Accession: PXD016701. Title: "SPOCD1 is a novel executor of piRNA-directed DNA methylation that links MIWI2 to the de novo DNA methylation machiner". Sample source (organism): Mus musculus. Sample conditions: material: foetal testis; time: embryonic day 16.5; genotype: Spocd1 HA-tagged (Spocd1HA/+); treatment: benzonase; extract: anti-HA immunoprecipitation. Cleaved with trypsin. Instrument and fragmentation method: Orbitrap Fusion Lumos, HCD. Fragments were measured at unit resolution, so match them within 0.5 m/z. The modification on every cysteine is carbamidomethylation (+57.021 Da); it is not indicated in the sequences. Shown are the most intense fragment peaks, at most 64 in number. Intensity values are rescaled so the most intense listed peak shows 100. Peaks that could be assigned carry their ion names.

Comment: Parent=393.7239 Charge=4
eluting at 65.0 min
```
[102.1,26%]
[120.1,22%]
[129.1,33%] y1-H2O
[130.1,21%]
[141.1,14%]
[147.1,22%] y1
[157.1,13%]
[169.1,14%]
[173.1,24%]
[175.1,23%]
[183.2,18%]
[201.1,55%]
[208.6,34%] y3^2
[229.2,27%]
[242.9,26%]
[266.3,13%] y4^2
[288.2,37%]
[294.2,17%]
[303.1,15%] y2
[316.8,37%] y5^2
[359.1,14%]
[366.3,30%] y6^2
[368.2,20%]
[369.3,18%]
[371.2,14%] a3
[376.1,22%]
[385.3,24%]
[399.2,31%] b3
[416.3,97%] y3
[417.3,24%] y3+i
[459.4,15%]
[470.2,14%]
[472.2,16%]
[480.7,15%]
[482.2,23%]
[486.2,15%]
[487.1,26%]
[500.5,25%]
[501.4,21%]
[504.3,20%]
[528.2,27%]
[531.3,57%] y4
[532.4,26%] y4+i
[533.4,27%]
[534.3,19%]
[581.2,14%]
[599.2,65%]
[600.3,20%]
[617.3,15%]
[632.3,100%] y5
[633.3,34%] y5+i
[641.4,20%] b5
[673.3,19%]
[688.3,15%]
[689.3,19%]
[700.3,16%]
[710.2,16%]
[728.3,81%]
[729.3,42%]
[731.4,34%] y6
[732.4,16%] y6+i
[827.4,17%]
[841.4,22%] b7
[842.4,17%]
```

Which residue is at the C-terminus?
K, that is, lysine.

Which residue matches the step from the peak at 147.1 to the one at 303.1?
gap=156.0; residue=arginine (R); residue mass=156.1

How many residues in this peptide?
It contains 13 residues.

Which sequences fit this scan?
LERLEAEVTDLRK - almost certain, 99%

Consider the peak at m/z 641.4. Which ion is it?
The signal at m/z 641.4 corresponds to b5, namely the first 5 residues (LERLE), charge 1+.

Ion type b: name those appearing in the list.
b3, b5 and b7.

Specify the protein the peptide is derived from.
Kielin/chordin-like protein (Kcp, Q3U492), residues 65 to 77.